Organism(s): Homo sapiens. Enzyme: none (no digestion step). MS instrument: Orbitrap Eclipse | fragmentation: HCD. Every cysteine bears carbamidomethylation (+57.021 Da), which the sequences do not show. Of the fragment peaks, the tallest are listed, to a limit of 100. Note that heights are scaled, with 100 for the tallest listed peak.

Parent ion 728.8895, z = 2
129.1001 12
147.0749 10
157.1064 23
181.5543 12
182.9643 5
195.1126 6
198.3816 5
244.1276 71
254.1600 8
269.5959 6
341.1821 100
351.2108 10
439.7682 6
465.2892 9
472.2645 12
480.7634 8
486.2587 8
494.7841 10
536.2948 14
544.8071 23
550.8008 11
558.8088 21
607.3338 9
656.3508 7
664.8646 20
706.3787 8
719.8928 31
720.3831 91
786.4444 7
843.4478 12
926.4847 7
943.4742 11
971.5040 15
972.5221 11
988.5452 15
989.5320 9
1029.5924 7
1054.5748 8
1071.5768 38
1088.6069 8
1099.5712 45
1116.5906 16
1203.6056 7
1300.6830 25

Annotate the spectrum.
y(1)	147.0749
y(2)	244.1276
y(3)	341.1821
y(11)	1203.6056
y(12)	1300.6830
b(2)	254.1600
b(3)	351.2108
b(9)	988.5452
b(9) 2+	494.7841
b(10)	1116.5906
b(10) 2+	558.8088
b(11) 2+	607.3338
b(7)-NH3	786.4444
b(8)-NH3	843.4478
b(9)-NH3	971.5040
b(9)-NH3 2+	486.2587
b(10)-NH3	1099.5712
a(10)	1088.6069
parent-H2O 2+	719.8928
parent-NH3 2+	720.3831
int PP	195.1126

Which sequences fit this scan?
RPPRPAQGQQPPQ, probability 99%

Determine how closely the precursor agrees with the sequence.
From the calculated m/z, 728.8920, an error of -3.5 ppm follows.

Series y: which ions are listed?
y1, y2, y3, y11 and y12.